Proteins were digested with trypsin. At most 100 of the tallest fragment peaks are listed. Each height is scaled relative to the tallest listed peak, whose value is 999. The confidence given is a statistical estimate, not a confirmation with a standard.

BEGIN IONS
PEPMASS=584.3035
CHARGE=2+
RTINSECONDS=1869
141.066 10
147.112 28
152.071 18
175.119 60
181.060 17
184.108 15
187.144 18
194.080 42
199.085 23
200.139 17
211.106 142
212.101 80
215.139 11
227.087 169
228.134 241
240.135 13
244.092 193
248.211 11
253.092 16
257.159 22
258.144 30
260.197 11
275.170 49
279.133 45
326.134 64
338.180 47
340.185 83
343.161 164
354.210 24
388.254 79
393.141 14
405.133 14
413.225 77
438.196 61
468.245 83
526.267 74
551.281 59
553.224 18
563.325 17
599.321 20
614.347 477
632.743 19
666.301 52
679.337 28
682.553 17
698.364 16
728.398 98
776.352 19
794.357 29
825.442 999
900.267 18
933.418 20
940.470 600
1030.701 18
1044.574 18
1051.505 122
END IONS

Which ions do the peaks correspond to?
147.11 -> y(1)+, 275.17 -> y(2)+, 388.25 -> y(3)+, 614.35 -> y(5)+, 728.40 -> y(6)+, 825.44 -> y(7)+, 413.23 -> y(7)++, 940.47 -> y(8)+, 228.13 -> b(2)+, 343.16 -> b(3)+, 257.16 -> y(2)-H2O+, 258.14 -> y(2)-NH3+, 1051.51 -> y(9)-NH3+, 211.11 -> b(2)-NH3+, 326.13 -> b(3)-NH3+, 200.14 -> a(2)+, 184.11 -> PN-CO internal, 212.10 -> PN internal, 244.09 -> QD internal, 340.19 -> PEL internal, 438.20 -> PNPE internal, 468.25 -> PELQ internal, 551.28 -> PNPEL internal, 679.34 -> PNPELQ internal

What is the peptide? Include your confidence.
#1 VQDPNPELQK [very strong]

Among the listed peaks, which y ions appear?
y1, y2, y3, y5, y6, y7 and y8.

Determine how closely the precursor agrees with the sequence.
Taking 584.3039 as the calculated m/z, the error equals -0.6 ppm.

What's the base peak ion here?
The ion at m/z 825.442 is y(7)+, corresponding to the last 7 residues (PNPELQK), charge 1+.